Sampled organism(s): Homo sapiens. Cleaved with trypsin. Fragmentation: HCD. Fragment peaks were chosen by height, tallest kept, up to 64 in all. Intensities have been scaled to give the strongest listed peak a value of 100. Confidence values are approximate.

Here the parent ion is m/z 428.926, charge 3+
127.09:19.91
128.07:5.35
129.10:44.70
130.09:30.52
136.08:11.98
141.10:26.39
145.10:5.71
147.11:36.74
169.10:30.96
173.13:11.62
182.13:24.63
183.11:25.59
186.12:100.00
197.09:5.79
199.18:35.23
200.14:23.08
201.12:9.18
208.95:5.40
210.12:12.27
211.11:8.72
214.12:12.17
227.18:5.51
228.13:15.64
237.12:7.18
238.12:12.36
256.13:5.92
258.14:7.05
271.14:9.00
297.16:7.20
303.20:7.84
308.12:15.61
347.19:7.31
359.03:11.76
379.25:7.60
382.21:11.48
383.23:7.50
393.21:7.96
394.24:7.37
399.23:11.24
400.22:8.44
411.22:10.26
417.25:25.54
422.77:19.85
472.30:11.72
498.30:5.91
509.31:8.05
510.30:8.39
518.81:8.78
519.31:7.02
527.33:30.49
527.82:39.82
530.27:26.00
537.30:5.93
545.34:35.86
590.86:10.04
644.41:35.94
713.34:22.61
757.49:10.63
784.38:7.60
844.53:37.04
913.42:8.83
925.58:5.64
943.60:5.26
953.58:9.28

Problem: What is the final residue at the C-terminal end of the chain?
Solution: Lysine (K)

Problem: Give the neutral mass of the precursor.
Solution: 1283.756 Da, calculated as (m/z − 1.00728) × 3.

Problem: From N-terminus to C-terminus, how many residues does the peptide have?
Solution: Length: 12 residues.

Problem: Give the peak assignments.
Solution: 147.11: y1+, 303.20: y3+, 417.25: y4+, 545.34: y5+, 644.41: y6+, 757.49: y7+, 379.25: y7++, 844.53: y8+, 422.77: y8++, 943.60: y9+, 472.30: y9++, 214.12: b2+, 129.10: y1-H2O+, 130.09: y1-NH3+, 399.23: y4-H2O+, 400.22: y4-NH3+, 925.58: y9-H2O+, 527.33: y10-H2O++, 527.82: y10-NH3++, 197.09: b2-NH3+, 186.12: a2+, 173.13: int SL-CO, 183.11: int SL-H2O, 200.14: int VQ-CO, 201.12: int SL, 228.13: int VQ, 271.14: int NGV

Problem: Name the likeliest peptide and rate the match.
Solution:
#1 NVQVSLVKNGVK 0.99

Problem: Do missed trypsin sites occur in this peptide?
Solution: 1 found, after K8.

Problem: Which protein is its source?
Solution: Complement C1q and tumor necrosis factor-related protein 9A (C1QTNF9, P0C862), residues 261 to 272; the same sequence is also encoded elsewhere (other genes: 1).

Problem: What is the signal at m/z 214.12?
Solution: The ion b2+ gives the peak at m/z 214.12; it corresponds to the first 2 residues (NV), charge 1+.